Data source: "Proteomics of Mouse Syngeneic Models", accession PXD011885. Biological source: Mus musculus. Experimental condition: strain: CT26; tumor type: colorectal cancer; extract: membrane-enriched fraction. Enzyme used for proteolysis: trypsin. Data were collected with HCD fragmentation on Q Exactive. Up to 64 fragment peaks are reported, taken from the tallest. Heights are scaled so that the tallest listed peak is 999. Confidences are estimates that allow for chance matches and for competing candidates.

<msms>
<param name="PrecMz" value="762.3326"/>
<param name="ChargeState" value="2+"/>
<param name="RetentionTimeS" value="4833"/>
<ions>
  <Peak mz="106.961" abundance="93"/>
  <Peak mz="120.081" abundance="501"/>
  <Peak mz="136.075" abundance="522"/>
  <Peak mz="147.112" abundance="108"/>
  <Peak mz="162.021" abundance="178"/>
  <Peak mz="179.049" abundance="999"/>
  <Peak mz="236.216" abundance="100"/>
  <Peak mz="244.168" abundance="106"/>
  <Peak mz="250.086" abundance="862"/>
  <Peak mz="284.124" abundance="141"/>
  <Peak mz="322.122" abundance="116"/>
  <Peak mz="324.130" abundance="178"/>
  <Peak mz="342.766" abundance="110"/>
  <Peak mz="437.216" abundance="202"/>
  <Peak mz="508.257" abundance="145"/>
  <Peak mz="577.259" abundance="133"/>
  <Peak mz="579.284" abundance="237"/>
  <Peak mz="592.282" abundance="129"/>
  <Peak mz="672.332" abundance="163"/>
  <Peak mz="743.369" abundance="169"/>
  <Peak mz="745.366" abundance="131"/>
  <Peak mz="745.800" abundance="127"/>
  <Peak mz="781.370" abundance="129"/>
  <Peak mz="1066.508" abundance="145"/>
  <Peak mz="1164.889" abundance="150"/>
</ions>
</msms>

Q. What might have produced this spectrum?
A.
1. DHAIAATTFSC(cam)VAC(cam) (0.99)

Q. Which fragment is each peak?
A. 179.049 [y1]; 250.086 [y2]; 120.081 [imm(F)]; 579.284 [b6]; 437.216 [b4]; 324.130 [b3]; 508.257 [b5]

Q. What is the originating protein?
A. Myeloid-associated differentiation marker (Myadm, O35682), residues 129 to 142.